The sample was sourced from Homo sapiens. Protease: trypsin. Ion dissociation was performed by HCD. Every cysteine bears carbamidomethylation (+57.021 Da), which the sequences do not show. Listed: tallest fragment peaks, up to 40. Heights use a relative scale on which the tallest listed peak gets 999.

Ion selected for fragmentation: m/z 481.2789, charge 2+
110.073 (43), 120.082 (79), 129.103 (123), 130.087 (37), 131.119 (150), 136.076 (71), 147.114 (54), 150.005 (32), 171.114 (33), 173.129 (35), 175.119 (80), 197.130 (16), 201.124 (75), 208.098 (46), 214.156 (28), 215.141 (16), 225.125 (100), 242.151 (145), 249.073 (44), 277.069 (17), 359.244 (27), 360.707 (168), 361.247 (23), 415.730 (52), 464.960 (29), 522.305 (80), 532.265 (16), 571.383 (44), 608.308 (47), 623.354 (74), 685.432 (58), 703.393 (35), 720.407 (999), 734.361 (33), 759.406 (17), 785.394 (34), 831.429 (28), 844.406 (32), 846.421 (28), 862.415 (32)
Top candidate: LQPTYLAR, 99%
PTMs: none; Formula: C44H72N12O12; Calculated monoisotopic mass: 960.5393 Da; Precursor error: +4.1 ppm; Bond coverage: 5 of 7; Protein match: ATP-binding cassette sub-family C member 10 (ABCC10, Q5T3U5); Species: Homo sapiens; Order not fixed by the main ion series: L1-Q2, L6-A7
Fragment annotation:
immonium Y: 136.08
y1: 175.12
a2: 214.16
b2-17: 225.13
b2: 242.15
y3: 359.24
y6^2: 360.71
y7-18^2: 415.73
y4: 522.31
y5: 623.35
y6: 720.41